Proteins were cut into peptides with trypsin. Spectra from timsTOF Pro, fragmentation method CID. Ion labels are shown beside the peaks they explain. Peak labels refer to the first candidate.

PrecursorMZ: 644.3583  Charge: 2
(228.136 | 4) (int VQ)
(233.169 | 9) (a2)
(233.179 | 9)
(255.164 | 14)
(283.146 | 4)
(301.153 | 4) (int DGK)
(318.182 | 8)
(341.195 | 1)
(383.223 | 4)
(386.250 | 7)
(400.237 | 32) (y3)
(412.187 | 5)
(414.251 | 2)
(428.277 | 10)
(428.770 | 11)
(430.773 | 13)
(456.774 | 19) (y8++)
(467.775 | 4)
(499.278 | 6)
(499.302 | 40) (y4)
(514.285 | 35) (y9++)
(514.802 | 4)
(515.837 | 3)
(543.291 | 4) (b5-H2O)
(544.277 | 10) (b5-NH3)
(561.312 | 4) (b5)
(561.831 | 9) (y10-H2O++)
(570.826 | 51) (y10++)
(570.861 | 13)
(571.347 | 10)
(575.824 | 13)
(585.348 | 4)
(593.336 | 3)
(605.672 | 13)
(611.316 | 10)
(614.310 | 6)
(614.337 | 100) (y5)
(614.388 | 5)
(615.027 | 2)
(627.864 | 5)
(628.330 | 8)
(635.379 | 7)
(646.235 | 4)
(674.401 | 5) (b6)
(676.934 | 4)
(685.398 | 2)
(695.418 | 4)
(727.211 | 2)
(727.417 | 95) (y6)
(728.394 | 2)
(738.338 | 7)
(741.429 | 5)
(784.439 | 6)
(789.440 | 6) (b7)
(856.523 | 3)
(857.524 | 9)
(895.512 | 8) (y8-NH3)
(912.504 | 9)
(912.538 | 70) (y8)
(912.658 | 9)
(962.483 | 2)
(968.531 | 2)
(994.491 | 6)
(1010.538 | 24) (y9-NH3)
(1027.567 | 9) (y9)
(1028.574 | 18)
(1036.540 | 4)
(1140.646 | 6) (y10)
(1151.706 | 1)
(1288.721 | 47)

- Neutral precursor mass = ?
  1286.702 Da, obtained as 2 × (m/z − 1.00728).

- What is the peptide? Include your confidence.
  FLDGKLDVQPR
Certainty: 0.99

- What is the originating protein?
  Arginyl-tRNA--protein transferase 1 (ATE1, Q9ZT48), residues 109 to 119; the same sequence is also encoded elsewhere (other genes: 2).

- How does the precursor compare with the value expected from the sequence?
  Calculated m/z 644.3564 implies an error of +2.9 ppm.

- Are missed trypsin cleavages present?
  Missed cleavages: 1; C-terminal to K5.